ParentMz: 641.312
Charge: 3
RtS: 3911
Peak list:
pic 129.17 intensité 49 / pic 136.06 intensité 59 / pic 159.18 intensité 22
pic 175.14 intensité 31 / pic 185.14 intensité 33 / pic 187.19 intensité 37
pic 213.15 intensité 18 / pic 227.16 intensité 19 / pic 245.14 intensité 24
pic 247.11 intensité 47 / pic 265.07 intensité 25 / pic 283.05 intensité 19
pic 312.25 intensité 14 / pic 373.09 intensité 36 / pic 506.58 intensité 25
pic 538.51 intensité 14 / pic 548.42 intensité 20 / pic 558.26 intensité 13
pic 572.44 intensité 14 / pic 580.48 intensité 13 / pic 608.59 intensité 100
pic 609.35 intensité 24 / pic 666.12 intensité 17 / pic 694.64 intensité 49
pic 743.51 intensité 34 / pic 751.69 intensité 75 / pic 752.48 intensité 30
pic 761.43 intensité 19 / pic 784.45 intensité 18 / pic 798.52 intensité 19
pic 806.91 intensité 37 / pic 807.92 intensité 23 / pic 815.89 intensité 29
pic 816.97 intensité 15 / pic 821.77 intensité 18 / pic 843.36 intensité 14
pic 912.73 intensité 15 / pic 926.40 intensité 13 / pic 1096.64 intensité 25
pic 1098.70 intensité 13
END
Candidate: EYQNGDGFGYLLSFRR
Estimated confidence: 0.99
Close rivals: none
Explained intensity: 38% | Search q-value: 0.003 | Source protein: Contactin-2 (Cntn2, Q61330) | Residues: 739-754 | Neutral mass: 1920.914 Da | Residues whose order the peaks leave open: E1-Y2, G7-F8, G9-R15
Assigned peaks: y10++ at 608.59 | y13++ at 751.69 | immonium Y at 136.06 | y12++ at 694.64 | y1 at 175.14 | y14++ at 815.89 | y8++ at 506.58 | a2 at 265.07 | y4-NH3 at 548.42 | y11++ at 666.12

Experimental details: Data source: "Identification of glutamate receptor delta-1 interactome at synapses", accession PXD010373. The sample is from Mus musculus. Conditions of this sample: strain: Swiss; material: brain synaptic membrane fraction; time: postnatal day 15; extract: immunoprecipitation, on-bead tryptic digest. Digestion: trypsin. Spectra from Orbitrap Fusion Lumos, fragmentation method HCD. Fragment masses are of low resolution, good to about 0.5 m/z.